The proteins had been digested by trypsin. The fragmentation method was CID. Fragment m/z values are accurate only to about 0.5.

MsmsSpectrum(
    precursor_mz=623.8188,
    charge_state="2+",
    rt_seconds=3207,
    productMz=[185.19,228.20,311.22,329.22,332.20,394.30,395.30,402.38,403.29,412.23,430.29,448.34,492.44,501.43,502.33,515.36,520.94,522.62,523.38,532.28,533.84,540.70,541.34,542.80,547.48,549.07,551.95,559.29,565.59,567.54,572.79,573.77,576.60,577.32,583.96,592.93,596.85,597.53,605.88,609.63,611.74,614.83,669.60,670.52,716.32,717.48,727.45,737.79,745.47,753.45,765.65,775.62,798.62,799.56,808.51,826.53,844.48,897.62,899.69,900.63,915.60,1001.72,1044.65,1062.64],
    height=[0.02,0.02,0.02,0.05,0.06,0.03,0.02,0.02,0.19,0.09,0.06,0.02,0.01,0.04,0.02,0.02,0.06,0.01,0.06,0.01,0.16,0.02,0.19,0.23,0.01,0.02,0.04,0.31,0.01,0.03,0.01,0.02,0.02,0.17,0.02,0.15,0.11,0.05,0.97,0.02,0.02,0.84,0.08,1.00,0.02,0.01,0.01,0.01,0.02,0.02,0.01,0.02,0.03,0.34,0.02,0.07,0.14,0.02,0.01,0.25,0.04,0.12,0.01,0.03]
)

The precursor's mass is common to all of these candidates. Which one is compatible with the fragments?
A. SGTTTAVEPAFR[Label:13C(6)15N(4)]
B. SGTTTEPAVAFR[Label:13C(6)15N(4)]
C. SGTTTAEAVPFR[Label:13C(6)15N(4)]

Choice B, SGTTTEPAVAFR[Label:13C(6)15N(4)]. Match counts for b and y ions: 12 for A, 17 for B and 10 for C.

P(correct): 99%
Assigned peaks:
y6: 670.52
precursor-18(2+): 614.83
y7: 799.56
b6-18: 559.29
y8: 900.63
y10-18(2+): 542.80
y3: 403.29
b6: 577.32
b9: 844.48
y9: 1001.72
b9-18: 826.53
y2: 332.20
b5-18: 430.29
b4-18: 329.22
y10(2+): 551.95
y9(2+): 501.43
b10: 915.60
b11: 1062.64
b8: 745.47
b10-18: 897.62
b5: 448.34
y1: 185.19